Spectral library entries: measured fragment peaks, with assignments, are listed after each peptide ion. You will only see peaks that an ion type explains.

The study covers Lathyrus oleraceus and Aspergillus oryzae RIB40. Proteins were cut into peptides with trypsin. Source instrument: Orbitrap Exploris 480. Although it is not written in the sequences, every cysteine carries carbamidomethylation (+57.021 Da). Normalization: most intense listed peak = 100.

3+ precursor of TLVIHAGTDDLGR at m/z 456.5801
(175.120,3%) [y1]
(181.109,3%) [internal HA-CO]
(185.165,13%) [internal LV-CO]
(187.144,100%) [a2]
(209.103,10%) [internal HA]
(213.159,5%) [internal LV]
(215.139,16%) [b2]
(232.140,3%) [y2]
(251.149,7%) [internal IH]
(322.187,2%) [internal IHA]
(345.224,15%) [y3]
(350.220,14%) [internal VIH]
(421.256,3%) [internal VIHA]
(460.250,6%) [y4]
(462.220,7%) [y9-H2O^2]
(471.225,67%) [y9^2]
(527.767,11%) [y10^2]
(575.278,3%) [y5]
(577.303,15%) [y11^2]
(633.845,6%) [y12^2]
(676.326,4%) [y6]
(733.350,34%) [y7]
(804.385,46%) [y8]
(941.444,16%) [y9]
How sure: 0.99

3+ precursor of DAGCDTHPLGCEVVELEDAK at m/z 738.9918
(129.102,16%) [y1-H2O]
(133.043,13%) [immonium C(cam)]
(147.113,22%) [y1]
(159.077,100%) [a2]
(187.071,58%) [b2]
(201.122,9%) [y2-NH3]
(218.151,22%) [y2]
(229.118,11%) [internal EV]
(333.178,12%) [y3]
(462.220,8%) [y4]
(575.304,20%) [y5]
(704.354,40%) [y6]
(729.863,7%) [y13^2]
(730.368,9%) [y13^2 iso1]
(798.391,9%) [y14^2]
(803.418,47%) [y7]
(902.488,16%) [y8]
(906.435,16%) [y16^2]
(986.448,8%) [y17^2]
(986.954,13%) [y17^2 iso1]
(1006.426,7%) [y18-NH3^2]
(1014.954,33%) [y18^2]
(1031.523,8%) [y9]
(1248.584,10%) [y11]
(1313.498,8%) [b12]
(1412.566,7%) [b13]
(1458.712,27%) [y13]
How sure: 0.99

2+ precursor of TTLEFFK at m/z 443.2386
(120.081,100%) [immonium F]
(129.102,14%) [y1-H2O]
(130.087,18%) [y1-NH3]
(147.114,10%) [y1]
(175.108,12%) [a2]
(203.102,7%) [b2]
(243.136,7%) [internal LE]
(294.182,9%) [y2]
(441.251,8%) [y3]
(570.290,10%) [y4]
(683.381,18%) [y5]
How sure: 0.99